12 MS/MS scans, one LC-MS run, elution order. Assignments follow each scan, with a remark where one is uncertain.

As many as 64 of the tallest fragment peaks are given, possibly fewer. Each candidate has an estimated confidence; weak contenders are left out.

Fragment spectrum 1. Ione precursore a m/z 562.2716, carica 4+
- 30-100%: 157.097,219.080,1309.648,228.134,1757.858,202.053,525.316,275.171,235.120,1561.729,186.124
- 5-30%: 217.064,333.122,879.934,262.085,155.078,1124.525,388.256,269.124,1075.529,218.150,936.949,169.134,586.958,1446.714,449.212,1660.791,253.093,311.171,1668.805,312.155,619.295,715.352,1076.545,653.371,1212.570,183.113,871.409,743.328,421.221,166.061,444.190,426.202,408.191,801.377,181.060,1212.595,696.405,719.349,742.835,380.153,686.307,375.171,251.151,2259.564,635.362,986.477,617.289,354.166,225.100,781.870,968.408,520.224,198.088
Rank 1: no peptide assigned
Neutral mass: 2245.057 Da

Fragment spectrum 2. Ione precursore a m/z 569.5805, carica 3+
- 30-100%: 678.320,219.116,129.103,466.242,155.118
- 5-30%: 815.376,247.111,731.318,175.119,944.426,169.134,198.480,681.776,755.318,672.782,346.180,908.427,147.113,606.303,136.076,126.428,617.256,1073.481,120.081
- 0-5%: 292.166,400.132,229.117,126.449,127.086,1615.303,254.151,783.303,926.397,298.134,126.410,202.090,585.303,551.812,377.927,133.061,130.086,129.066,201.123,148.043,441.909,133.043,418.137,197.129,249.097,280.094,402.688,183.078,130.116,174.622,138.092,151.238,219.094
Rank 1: no reliable match
Neutral mass: 1705.720 Da

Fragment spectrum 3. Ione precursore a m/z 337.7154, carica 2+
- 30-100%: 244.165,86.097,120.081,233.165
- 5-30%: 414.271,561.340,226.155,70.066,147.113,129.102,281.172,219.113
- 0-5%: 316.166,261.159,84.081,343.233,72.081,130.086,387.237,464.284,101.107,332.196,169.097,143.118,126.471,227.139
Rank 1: no peptide assigned
Neutral mass: 673.416 Da

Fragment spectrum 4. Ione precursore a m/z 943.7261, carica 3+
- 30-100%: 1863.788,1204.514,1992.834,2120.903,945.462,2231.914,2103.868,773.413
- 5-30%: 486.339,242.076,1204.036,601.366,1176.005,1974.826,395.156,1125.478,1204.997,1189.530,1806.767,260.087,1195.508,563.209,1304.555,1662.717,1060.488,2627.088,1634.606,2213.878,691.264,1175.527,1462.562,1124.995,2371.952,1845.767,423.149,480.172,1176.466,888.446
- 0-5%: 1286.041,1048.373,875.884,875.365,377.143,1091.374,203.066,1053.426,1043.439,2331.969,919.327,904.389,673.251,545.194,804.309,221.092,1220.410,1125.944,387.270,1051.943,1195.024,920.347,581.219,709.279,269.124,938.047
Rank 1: unidentified
Neutral mass: 2828.156 Da

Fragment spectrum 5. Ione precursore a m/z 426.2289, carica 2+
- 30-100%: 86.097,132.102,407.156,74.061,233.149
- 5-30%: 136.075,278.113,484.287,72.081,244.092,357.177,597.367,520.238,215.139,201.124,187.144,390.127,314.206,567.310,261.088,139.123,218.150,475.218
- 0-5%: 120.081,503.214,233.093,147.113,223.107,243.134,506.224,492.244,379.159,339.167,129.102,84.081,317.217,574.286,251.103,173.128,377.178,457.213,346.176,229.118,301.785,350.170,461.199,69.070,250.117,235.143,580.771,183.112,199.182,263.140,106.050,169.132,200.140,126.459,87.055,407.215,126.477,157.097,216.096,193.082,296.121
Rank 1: unidentified
Neutral mass: 850.443 Da

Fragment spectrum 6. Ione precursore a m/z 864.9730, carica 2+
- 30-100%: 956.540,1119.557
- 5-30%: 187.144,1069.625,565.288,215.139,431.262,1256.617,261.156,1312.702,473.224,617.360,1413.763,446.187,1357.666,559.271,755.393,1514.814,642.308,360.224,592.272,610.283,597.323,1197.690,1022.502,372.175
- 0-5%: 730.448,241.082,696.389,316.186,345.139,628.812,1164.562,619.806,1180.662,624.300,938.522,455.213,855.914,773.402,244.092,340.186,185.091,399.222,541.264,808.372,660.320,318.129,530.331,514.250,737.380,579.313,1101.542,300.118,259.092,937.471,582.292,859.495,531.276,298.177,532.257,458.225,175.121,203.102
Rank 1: no confident match
Neutral mass: 1727.931 Da

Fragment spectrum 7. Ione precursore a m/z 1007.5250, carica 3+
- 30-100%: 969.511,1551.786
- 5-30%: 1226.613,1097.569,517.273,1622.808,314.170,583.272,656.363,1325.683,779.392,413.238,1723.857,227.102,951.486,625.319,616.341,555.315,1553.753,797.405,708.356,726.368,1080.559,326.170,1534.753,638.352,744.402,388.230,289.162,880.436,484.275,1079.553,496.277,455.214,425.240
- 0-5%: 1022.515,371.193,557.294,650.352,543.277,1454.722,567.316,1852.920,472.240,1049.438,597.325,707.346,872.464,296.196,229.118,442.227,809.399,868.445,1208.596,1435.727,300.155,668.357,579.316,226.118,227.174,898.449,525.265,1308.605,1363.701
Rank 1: unassigned
Neutral mass: 3019.553 Da

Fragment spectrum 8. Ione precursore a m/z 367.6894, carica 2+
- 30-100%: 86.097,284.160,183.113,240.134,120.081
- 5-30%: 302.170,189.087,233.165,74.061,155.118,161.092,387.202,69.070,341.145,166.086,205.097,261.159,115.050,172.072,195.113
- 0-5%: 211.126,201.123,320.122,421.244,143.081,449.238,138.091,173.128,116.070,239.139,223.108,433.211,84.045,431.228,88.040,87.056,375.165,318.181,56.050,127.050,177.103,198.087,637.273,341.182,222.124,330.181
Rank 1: unassigned
Neutral mass: 733.364 Da

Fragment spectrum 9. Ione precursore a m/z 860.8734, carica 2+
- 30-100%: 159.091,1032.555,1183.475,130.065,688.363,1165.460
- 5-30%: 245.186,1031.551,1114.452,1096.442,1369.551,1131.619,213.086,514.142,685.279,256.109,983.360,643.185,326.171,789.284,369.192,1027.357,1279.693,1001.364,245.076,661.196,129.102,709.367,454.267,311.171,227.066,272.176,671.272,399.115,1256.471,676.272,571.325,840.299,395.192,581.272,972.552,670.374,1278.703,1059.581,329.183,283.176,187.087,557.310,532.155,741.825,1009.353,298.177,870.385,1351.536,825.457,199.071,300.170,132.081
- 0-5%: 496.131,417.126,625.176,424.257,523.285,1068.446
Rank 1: no confident match
Neutral mass: 1719.732 Da

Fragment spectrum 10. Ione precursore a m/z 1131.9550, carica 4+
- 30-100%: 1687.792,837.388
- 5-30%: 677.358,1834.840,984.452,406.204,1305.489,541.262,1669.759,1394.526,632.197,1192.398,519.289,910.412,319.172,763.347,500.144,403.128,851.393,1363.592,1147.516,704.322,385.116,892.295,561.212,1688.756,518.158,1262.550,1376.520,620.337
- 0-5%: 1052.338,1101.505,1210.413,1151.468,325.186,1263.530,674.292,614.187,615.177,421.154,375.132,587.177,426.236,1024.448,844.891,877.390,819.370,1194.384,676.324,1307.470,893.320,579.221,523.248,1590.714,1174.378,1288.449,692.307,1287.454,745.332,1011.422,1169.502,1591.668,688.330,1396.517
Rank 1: no peptide assigned
Neutral mass: 4523.791 Da

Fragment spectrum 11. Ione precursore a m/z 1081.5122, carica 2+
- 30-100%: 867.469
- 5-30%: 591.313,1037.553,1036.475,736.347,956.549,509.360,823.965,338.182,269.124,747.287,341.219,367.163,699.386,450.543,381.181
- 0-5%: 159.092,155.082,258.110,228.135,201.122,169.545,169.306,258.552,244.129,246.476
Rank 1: no confident match
Neutral mass: 2161.010 Da

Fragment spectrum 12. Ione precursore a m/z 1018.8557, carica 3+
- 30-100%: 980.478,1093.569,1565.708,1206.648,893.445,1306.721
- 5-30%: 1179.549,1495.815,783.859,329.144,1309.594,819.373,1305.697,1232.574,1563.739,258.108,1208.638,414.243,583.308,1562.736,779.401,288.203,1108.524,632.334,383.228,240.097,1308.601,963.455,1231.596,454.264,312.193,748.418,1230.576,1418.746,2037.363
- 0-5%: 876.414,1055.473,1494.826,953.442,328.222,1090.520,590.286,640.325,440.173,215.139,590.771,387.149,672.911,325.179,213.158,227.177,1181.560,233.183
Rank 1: not identified
Neutral mass: 3053.545 Da

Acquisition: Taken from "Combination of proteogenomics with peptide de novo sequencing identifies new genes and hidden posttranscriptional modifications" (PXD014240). Biological source: Sordaria macrospora. Conditions of this sample: strain: R19027 (wild type); genotype: wild type; genome: PRJNA391581; material: mycelium; time: 7 days; medium: BMM liquid medium; method: trypsin digestion, pH 8. The digest was prepared with trypsin.